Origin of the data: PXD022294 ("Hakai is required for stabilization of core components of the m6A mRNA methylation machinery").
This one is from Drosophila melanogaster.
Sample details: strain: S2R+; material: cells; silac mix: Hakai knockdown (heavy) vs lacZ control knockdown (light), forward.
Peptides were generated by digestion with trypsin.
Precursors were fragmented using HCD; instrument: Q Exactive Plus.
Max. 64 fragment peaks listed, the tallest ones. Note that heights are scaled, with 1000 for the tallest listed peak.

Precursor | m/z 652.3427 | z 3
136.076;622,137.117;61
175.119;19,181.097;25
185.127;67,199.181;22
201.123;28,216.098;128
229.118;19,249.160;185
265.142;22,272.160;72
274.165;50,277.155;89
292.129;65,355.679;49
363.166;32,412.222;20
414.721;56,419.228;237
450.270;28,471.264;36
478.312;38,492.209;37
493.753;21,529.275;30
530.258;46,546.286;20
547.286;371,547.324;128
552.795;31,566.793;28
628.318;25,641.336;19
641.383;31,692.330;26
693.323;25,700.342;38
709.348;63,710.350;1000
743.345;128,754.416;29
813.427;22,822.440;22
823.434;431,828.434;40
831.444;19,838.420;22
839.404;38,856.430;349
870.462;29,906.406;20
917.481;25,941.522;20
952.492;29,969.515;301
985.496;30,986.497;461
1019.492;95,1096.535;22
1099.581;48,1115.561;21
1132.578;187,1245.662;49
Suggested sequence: TNFEK(+8.01)DIIYLYQFSR(+10.01) (very high, 99%)
Elemental formula: C79[13C]12H133N15[15N]6O26 | Calculated mass: 1953.9955 Da | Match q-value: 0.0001 | Protein: Failed axon connections (fax, Q95RI5) | Residues: 99-113 | Protein's organism: Drosophila melanogaster | Neutral mass: 1954.006 Da
Assigned peaks:
185.13: y(1)+
272.16: y(2)+
419.23: y(3)+
547.29: y(4)+
710.35: y(5)+
355.68: y(5)++
823.43: y(6)+
412.22: y(6)++
986.50: y(7)+
493.75: y(7)++
1099.58: y(8)+
870.46: y(13)++
216.10: b(2)+
363.17: b(3)+
492.21: b(4)+
628.32: b(5)+
743.35: b(6)+
856.43: b(7)+
969.52: b(8)+
1132.58: b(9)+
566.79: b(9)++
1245.66: b(10)+
529.28: y(4)-H2O+
530.26: y(4)-NH3+
265.14: y(4)-H2O++
693.32: y(5)-NH3+
838.42: b(7)-H2O+
839.40: b(7)-NH3+
952.49: b(8)-NH3+
1115.56: b(9)-NH3+
828.43: a(7)+
941.52: a(8)+
201.12: internal-DI-CO
229.12: internal-DI
249.16: internal-IY-CO
277.16: internal-IY
292.13: internal-YQ
478.31: internal-K(+8.01)DII
136.08: immonium Y